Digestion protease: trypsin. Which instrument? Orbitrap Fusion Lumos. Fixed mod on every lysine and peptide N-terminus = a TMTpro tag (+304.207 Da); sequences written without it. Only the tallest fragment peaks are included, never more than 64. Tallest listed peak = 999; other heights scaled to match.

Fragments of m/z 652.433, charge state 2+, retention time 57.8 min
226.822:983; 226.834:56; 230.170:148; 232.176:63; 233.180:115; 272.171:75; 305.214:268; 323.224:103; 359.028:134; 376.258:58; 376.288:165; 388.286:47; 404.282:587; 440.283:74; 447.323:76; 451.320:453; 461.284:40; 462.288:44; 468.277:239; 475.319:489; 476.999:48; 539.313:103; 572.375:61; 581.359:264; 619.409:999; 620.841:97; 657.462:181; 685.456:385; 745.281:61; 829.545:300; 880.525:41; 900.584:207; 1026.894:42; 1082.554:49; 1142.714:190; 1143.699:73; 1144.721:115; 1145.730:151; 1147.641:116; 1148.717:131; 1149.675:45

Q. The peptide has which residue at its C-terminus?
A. Lysine, K.

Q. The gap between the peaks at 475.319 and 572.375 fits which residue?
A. The observed gap, 97.056, agrees with the residue mass of proline (P), 97.053.

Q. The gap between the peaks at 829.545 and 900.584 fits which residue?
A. It works out to 71.039, which fits alanine (A) (residue mass 71.037).

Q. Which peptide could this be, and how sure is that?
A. VAPIPAK (probable)

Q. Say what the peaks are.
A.
| m/z | ion |
|---|---|
| 619.409 | y3 |
| 404.282 | b1 |
| 475.319 | b2 |
| 451.320 | y1 |
| 685.456 | b4 |
| 829.545 | y5 |
| 305.214 | whole tag |
| 900.584 | y6 |
| 657.462 | a4 |
| 376.288 | a1 |
| 447.323 | a2 |
| 572.375 | b3 |

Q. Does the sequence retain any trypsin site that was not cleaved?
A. No missed cleavages.

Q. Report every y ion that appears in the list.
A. y1, y3, y5 and y6.